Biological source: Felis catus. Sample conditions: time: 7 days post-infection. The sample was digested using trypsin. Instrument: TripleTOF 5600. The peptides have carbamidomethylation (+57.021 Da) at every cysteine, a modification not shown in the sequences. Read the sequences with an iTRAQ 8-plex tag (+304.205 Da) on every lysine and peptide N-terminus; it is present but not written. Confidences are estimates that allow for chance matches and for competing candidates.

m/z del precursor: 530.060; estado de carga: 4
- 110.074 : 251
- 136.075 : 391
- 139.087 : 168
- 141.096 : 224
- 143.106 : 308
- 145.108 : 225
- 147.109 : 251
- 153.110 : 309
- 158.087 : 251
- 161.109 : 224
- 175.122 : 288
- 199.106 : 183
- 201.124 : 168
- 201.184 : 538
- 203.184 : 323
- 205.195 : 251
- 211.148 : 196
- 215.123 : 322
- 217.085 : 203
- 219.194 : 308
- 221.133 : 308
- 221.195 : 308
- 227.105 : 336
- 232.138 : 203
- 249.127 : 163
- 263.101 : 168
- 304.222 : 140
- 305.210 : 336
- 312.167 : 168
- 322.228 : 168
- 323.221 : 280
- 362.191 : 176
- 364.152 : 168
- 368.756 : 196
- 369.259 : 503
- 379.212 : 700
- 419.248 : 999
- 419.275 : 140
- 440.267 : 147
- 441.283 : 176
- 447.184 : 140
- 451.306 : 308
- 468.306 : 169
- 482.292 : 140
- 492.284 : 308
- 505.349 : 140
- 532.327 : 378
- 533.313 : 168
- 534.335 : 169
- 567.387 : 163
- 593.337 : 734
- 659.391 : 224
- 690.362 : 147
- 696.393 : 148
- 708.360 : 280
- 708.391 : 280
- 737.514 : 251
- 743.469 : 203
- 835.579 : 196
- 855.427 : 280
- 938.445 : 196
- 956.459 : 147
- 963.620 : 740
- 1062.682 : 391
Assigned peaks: 232.138 -> y2 +GR, 379.212 -> y3 +F, 492.284 -> y4 +I, 593.337 -> y5 +T, 708.360 -> y6 +D, 855.427 -> y7 +F, 737.514 -> b1 +K, 369.259 -> b1^2, 963.620 -> b3 +PE, 1062.682 -> b4 +V, 690.362 -> y6-18, 364.152 -> int(TFD), 305.210 -> cleaved tag
Best hit: KPEVVTFDTIFGR
Probability: 0.99
Modified residues: only the fixed ones
Explained intensity: 29%
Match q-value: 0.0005
Protein: Pantetheinase (VNN1, A0ABI7XC02)
Protein's organism: Felis catus
Residues the ladder does not order: P2-E3, V5-T6, G12-R13